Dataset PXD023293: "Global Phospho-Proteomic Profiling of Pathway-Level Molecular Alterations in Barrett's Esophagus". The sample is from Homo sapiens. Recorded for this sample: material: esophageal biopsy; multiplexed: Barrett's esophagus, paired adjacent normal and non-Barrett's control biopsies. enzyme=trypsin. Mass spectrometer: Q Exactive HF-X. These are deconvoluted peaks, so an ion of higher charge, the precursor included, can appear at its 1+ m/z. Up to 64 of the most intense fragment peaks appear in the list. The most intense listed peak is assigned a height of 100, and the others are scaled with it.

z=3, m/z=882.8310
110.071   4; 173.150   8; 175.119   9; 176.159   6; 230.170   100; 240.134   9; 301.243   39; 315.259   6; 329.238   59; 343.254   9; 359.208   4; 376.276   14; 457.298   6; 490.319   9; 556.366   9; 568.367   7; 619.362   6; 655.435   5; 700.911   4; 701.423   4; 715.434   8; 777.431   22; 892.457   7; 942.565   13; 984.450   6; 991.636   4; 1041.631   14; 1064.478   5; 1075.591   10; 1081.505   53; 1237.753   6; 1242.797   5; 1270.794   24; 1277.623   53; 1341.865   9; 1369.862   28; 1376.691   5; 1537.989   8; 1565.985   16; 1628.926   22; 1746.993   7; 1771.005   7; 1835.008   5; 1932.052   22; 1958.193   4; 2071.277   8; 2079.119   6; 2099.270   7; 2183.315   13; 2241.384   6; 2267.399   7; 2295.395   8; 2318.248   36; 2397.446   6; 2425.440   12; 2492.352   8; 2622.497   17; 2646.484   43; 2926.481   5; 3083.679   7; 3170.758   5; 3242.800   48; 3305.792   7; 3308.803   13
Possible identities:
1. [TMT6plex]-VPAAFPTK[TMT6plex]VPVPGPGSGGNGPER (very likely)
Formula: C114[13C]8H194N30[15N]2O33; Monoisotopic mass: 2645.4695 Da; Explained intensity: 61%; Cleavages seen: 10 of 22; Source protein: Protein FAM83H (FAM83H, Q6ZRV2); Position in protein: 632-654; Measured neutral mass: 2645.471 Da
Explained peaks: y1 175.12, whole tag 230.17, int. PAA 240.13, a1 301.24, b1 329.24, int. PTK[TMT6plex] 556.37, b4 568.37, int. PTK[TMT6plex]V 655.44, b5 715.43, y11 984.45, y12-17 1064.48, y20(2+) 1075.59, y12 1081.51, a8 1242.80, b8 1270.79, y14 1277.62, a9 1341.87, b9 1369.86, y15 1376.69, a11 1537.99, b11 1565.99, y17 1835.01, y18 1932.05, y19 2079.12, y22 2318.25, prec 2646.48